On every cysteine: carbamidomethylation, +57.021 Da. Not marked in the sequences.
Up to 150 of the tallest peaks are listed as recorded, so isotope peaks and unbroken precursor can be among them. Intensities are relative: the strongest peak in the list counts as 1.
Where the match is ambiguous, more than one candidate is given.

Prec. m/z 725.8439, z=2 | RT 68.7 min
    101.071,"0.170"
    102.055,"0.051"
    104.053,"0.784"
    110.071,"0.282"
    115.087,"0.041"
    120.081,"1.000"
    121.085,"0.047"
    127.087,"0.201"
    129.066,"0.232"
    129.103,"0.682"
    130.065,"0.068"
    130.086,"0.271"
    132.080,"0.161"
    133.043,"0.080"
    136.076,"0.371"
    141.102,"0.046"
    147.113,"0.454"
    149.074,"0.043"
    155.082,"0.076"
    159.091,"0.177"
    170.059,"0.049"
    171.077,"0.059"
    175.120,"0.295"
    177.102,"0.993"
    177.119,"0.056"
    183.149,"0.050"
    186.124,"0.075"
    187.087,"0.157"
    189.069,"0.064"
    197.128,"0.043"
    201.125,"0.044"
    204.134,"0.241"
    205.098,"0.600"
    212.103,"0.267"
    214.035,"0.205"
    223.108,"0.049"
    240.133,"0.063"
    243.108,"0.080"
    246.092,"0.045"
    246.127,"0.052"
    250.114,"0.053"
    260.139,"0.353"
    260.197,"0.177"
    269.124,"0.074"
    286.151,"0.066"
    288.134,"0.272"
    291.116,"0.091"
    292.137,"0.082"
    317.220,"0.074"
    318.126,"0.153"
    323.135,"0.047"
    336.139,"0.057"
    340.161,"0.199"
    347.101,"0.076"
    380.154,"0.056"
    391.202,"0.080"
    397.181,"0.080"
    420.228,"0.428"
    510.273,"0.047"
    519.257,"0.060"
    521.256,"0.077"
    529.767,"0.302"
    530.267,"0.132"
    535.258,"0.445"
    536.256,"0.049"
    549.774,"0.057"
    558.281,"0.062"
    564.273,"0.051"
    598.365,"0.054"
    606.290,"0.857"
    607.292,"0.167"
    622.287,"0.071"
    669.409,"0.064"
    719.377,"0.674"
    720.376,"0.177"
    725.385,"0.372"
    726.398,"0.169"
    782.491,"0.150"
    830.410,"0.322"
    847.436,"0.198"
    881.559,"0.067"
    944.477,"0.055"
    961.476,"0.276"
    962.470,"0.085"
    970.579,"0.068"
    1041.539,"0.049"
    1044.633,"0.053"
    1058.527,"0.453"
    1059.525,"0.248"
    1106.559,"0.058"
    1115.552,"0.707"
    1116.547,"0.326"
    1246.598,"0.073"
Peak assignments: Imm-F 120.08 | a2 177.10 | y5 606.29 | Imm-M 104.05 | y10 1115.55 | y1-H2O 129.10 | y6 719.38 | b2 205.10 | y1 147.11 | y9 1058.53 | y4 535.26 | y3 420.23 | y10 13C 1116.55 | y7-NH3 830.41 | y9^2+ 529.77 | y8 961.48 | y1-NH3 130.09 | int. PN 212.10 | y9 13C 1059.53 | int. GP-CO 127.09 | int. PNQ 340.16 | y7 847.44 | y6 13C 720.38 | y2 260.20 | Imm-Q 101.07 | y5 13C 607.29 | b2-H2O 187.09 | b3-H2O 318.13 | y9^2+ 13C 530.27 | int. NQ 243.11 | Imm-C(cam) 133.04 | int. GPNQ 397.18 | y9-NH3^2+ 521.26 | int. GP 155.08 | int. ADC 347.10 | int. GPN 269.12 | y11 1246.60 | int. MG 189.07 | y10^2+ 558.28 | y10-NH3^2+ 549.77 | b3 336.14 | y4 13C 536.26 | Imm-F 13C 121.09
Top hit: GFMGPNQLADCLK
Assignment confidence: confident, 99%
Next best: nothing close
Modifications: only the fixed ones
Chemical formula: C62H99N17O19S2
Calculated monoisotopic mass: 1449.6745 Da
Mass error: -0.8 ppm
Share of listed intensity explained: 70%
Bond coverage: 11 of 12
From protein: Malate dehydrogenase (DPMN_015917, A0A9D4S426)
Residues: 79-91
Species: Dreissena polymorpha
Neutral mass: 1449.673 Da

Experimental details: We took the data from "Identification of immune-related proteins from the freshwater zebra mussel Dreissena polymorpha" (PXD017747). Origin (species): Dreissena polymorpha. The protein sample was treated with trypsin for digestion. The data come from Q Exactive HF.